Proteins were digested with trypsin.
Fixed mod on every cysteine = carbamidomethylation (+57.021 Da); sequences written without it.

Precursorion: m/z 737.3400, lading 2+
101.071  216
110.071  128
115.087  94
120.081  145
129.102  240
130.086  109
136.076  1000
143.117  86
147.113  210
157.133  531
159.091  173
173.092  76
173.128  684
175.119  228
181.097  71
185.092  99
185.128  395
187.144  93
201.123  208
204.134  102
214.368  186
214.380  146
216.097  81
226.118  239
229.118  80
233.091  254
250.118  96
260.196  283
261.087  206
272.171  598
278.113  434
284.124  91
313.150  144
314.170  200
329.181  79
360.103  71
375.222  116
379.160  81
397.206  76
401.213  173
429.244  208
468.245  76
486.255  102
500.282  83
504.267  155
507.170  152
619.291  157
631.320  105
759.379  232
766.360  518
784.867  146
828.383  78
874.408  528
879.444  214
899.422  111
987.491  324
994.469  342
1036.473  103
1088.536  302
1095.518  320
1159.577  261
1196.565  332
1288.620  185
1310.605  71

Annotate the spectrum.
147.11	y1 +K
260.20	y2 +L
375.22	y3 +D
504.27	y4 +Q[Deamidated]
619.29	y5 +D
766.36	y6 +F
879.44	y7 +L
994.47	y8 +D
1095.52	y9 +T
1196.57	y10 +T
1310.61	y11 +N
278.11	b2 +YN
379.16	b3 +T
129.10	y1-H2O
130.09	y1-NH3
486.26	y4-H2O
261.09	b2-NH3
250.12	a2
360.10	int. DQ[Deamidated]D
507.17	int. FDQ[Deamidated]D
120.08	Imm-F
136.08	Imm-Y

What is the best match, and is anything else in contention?
#1 YNTTDLFDQ[Deamidated]DLK (prob. 0.99)

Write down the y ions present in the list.
y1, y2, y3, y4, y5, y6, y7, y8, y9, y10 and y11.

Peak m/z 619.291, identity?
The m/z 619.291 peak is y5, meaning the last 5 residues (DQDLK), charge 1+.

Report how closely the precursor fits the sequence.
Error in ppm: -1.1 (calculated m/z 737.3408).

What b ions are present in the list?
b2 and b3.